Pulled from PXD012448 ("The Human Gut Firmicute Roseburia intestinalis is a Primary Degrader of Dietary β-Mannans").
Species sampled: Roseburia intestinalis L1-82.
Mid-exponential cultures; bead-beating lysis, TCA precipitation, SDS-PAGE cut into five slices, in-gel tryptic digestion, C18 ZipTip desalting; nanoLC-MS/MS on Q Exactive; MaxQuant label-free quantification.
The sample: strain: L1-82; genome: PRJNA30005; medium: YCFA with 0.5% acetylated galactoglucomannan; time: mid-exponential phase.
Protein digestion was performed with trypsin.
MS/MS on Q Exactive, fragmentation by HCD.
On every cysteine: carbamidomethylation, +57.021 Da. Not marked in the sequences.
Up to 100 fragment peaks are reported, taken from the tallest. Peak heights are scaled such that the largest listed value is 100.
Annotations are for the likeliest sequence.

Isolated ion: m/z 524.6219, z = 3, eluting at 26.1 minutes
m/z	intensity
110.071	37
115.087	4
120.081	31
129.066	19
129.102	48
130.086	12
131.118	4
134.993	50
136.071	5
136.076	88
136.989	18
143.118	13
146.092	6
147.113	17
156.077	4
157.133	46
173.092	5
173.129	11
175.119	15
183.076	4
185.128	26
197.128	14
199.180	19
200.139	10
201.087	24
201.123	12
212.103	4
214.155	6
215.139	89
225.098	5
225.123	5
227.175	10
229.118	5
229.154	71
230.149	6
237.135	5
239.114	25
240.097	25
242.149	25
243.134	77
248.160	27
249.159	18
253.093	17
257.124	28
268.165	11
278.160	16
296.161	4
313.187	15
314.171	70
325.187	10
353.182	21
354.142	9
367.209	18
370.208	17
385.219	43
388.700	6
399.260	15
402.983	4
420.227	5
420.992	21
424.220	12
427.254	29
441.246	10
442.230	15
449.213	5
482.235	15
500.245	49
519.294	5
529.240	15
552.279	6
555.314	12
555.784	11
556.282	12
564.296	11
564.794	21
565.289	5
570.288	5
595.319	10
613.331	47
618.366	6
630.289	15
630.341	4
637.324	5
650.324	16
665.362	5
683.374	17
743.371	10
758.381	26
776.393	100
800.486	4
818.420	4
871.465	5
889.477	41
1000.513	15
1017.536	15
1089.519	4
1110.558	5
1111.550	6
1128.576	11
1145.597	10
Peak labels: 147.113 y1 | 248.160 y2 | 385.219 y3 | 500.245 y4 | 613.331 y5 | 776.393 y6 | 388.700 y6 2+ | 889.477 y7 | 1017.536 y8 | 1145.597 y9 | 665.362 y11 2+ | 243.134 b2 | 314.171 b3 | 427.254 b4 | 555.314 b5 | 683.374 b6 | 129.102 y1-H2O | 130.086 y1-NH3 | 230.149 y2-H2O | 367.209 y3-H2O | 482.235 y4-H2O | 595.319 y5-H2O | 758.381 y6-H2O | 871.465 y7-H2O | 1000.513 y8-NH3 | 1128.576 y9-NH3 | 564.296 y9-H2O 2+ | 225.123 b2-H2O | 296.161 b3-H2O | 215.139 a2 | 399.260 a4 | 157.133 AI-CO internal | 173.092 EA-CO internal | 183.076 EA-H2O internal | 185.128 AI internal | 201.087 EA internal | 201.123 ID-CO internal | 214.155 IQ-CO internal | 225.098 DH-CO internal | 229.118 ID internal | 239.114 HT internal | 242.149 IQ internal | 253.093 DH internal | 257.124 QQ internal | 313.187 AIQ internal | 354.142 DHT internal | 370.208 IQQ internal | 441.246 AIQQ internal | 442.230 EAIQ internal | 529.240 YIDH internal | 110.071 H immonium | 136.076 Y immonium
Putative peptide: IEAIQQIYIDHTK
How sure: 0.99
Calculated monoisotopic mass: 1570.8355 Da
Mass error: +5.3 ppm
Matched intensity: 68%
Bonds covered: 11 of 12
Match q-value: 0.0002
Protein: Cobalt chelatase (CbiK) (cbiK, C7GBL6)
Location: 406-418
Protein's organism: Roseburia intestinalis
Order not shown by the fragments: I1-E2